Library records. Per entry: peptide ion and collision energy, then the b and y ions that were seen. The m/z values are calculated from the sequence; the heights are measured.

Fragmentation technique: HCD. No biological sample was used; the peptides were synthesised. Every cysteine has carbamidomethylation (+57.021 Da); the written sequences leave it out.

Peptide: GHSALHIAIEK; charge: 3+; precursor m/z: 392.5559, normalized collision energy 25
147.113 390 y1
195.088 765 b2
276.155 218 y2
282.120 62 b3
287.184 76 y5++
302.154 999 b6++
353.157 101 b4
355.713 307 y6++
358.696 362 b7++
389.239 163 y3
394.214 780 b8++
412.255 143 y7++
447.774 83 y8++
450.756 179 b9++
460.277 564 y4
466.241 271 b5
491.290 770 y9++
515.277 146 b10++
559.819 7 y10++
573.361 360 y5
603.300 232 b6
710.420 76 y6
716.384 16 b7
787.421 34 b8
823.504 22 y7
894.541 1 y8
900.505 12 b9

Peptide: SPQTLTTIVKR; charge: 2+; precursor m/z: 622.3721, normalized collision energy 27
175.119 340 y1
185.092 282 b2
303.214 90 y2
313.151 98 b3
402.282 135 y3
414.198 287 b4
515.366 101 y4
527.282 97 b5
530.330 266 y9++
578.856 760 y10++
616.414 333 y5
628.330 96 b6
717.462 999 y6
830.546 622 y7
931.594 851 y8
1059.652 455 y9

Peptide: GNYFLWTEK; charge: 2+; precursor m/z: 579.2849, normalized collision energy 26
147.113 66 y1
172.072 438 b2
276.155 71 y2
335.135 295 b3
338.687 7 y5++
377.203 290 y3
412.221 12 y6++
482.203 51 b4
493.753 130 y7++
550.774 10 y8++
563.282 571 y4
595.287 38 b5
676.366 999 y5
781.367 13 b6
823.435 831 y6
882.414 5 b7
986.498 430 y7

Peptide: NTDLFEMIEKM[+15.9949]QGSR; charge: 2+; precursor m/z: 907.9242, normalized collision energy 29
175.119 132 y1
216.098 999 b2
319.172 115 y3
331.125 895 b3
444.209 727 b4
447.231 292 y4
591.277 291 b5
594.266 385 y5
612.789 89 y10++
686.323 345 y11++
720.320 256 b6
722.361 294 y6
742.865 332 y12++
800.379 256 y13++
850.903 91 y14++
851.404 795 y7
964.488 621 y8
1093.487 83 b9
1095.529 762 y9
1224.571 514 y10
1371.640 438 y11

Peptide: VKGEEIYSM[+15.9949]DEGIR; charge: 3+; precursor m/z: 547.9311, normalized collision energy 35
175.119 315 y1
228.171 120 b2
285.192 11 b3
288.203 46 y2
345.224 588 y3
368.668 39 y6++
412.184 63 y7++
414.235 53 b4
474.267 776 y4
493.716 36 y8++
543.277 305 b5
589.294 999 y5
656.361 476 b6
736.329 281 y6
819.425 102 b7
823.361 531 y7
906.457 42 b8
986.425 130 y8

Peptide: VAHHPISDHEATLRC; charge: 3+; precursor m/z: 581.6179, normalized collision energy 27
171.113 27 b2
179.048 145 y1
308.172 372 b3
335.150 18 y2
429.217 31 b8++
443.714 213 y7++
445.231 225 b4
448.234 32 y3
497.746 163 b9++
501.227 35 y8++
544.743 99 y9++
549.281 156 y4
562.268 246 b10++
597.786 72 b11++
601.285 37 y10++
620.318 324 y5
648.310 10 b12++
649.812 999 y11++
655.367 19 b6
718.341 574 y12++
749.361 239 y6
786.870 86 y13++
822.389 24 y14++
857.426 101 b8
886.420 36 y7
994.485 40 b9
1001.447 14 y8
1088.479 43 y9
1201.563 18 y10
1298.616 34 y11

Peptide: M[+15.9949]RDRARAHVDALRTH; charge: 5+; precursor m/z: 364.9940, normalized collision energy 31
156.077 988 y1
207.116 31 y3++
257.124 229 y2
263.658 129 y4++
268.142 44 b6+++
271.152 80 y7+++
288.140 28 b4++
291.821 29 b7+++
299.177 868 y5++
316.839 105 y8+++
337.507 124 b8+++
340.518 67 y9+++
356.690 630 y6++
370.530 36 b9+++
406.225 443 y7++
408.872 999 b10+++
413.226 475 y3
416.230 69 y11+++
419.171 66 b3
432.551 185 b11+++
437.227 38 b7++
470.246 53 b12+++
474.754 88 y8++
510.273 53 y9++
526.310 333 y4
597.347 224 y5
712.374 308 y6
811.442 39 y7